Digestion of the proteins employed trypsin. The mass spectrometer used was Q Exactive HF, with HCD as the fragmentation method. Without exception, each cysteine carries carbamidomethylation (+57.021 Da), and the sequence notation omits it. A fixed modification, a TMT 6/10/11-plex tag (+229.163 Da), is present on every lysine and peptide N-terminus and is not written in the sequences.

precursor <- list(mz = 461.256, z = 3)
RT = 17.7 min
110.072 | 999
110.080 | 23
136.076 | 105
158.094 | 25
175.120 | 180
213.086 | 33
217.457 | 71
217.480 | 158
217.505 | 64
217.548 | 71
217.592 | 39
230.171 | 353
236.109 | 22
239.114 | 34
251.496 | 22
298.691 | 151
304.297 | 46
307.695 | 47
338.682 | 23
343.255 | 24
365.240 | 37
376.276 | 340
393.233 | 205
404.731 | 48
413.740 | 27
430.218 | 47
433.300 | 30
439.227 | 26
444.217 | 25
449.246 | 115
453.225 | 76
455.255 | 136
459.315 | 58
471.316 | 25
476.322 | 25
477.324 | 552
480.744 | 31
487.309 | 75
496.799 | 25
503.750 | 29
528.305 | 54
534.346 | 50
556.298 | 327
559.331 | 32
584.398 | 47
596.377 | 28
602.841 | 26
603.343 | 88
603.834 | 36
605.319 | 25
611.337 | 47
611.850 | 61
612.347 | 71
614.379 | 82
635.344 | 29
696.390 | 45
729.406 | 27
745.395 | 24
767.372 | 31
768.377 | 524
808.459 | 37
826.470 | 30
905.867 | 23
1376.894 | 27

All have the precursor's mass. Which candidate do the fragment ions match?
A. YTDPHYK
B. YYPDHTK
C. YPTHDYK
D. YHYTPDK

B, i.e. YYPDHTK. Matched b and y ions: 3 for A, 12 for B, 3 for C and 3 for D.

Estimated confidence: 99%
Identified fragments: imm H = 110.072, imm Y = 136.076, internal PD = 213.086, cleaved tag = 230.171, internal HT = 239.114, y3-H2O++ = 298.691, y3++ = 307.695, a1 = 365.240, y1 = 376.276, b1 = 393.233, y5-H2O++ = 404.731, y5++ = 413.740, b5-H2O++ = 444.217, b5++ = 453.225, precursor-H2O+++ = 455.255, y2-H2O = 459.315, y2 = 477.324, b6++ = 503.750, a2 = 528.305, b2 = 556.298, y3-H2O = 596.377, y3 = 614.379, b3-H2O = 635.344, y4 = 729.406, b4 = 768.377, y5-H2O = 808.459, y5 = 826.470